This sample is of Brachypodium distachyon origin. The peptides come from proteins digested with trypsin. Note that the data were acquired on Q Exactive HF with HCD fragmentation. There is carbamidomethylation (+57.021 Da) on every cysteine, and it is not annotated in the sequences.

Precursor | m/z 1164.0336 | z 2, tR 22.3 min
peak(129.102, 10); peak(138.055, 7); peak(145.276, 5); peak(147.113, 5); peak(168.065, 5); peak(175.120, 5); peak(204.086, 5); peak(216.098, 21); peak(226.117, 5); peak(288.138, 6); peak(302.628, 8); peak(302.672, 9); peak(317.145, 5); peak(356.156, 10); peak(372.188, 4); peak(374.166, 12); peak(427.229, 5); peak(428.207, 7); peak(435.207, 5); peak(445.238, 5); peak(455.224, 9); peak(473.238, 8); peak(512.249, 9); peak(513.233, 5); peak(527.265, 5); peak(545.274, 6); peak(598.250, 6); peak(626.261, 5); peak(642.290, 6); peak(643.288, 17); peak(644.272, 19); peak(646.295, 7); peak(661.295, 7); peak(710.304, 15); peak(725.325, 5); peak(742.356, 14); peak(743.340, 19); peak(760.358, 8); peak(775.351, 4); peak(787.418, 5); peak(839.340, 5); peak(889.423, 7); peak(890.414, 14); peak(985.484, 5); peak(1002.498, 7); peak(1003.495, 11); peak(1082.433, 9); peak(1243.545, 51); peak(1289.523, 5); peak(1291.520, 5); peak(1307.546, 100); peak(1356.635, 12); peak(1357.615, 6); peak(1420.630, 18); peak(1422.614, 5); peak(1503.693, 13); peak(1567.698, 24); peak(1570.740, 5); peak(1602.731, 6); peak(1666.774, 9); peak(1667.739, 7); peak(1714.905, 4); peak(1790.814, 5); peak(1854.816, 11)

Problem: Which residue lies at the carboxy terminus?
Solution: Lysine (K)

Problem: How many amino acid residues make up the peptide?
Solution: It has 21 residues.

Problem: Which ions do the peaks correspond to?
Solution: 147.113 y1, 710.304 y6, 839.340 y7, 1082.433 y9, 1307.546 y11, 1420.630 y12, 1567.698 y13, 1666.774 y14, 1854.816 y16, 216.098 b2, 317.145 b3, 374.166 b4, 473.238 b5, 661.295 b7, 760.358 b8, 129.102 y1-H2O, 1243.545 y11-CH4SO, 1289.523 y11-H2O, 1356.635 y12-CH4SO, 1503.693 y13-CH4SO, 775.351 y13-H2O++, 356.156 b4-H2O, 455.224 b5-H2O, 512.249 b6-H2O, 513.233 b6-NH3, 643.288 b7-H2O, 644.272 b7-NH3, 742.356 b8-H2O, 743.340 b8-NH3, 889.423 b9-H2O, 890.414 b9-NH3, 1002.498 b10-H2O, 1003.495 b10-NH3, 445.238 a5, 226.117 internal-PQ, 288.138 internal-VGM, 372.188 internal-NTGV, 435.207 internal-GMVF, 598.250 internal-PQNEE

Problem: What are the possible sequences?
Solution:
1. TNTGVGMVFLPQNEESM(ox)EEAK (confidence 99%)

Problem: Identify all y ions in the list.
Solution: y1, y6, y7, y9, y11, y12, y13, y14 and y16.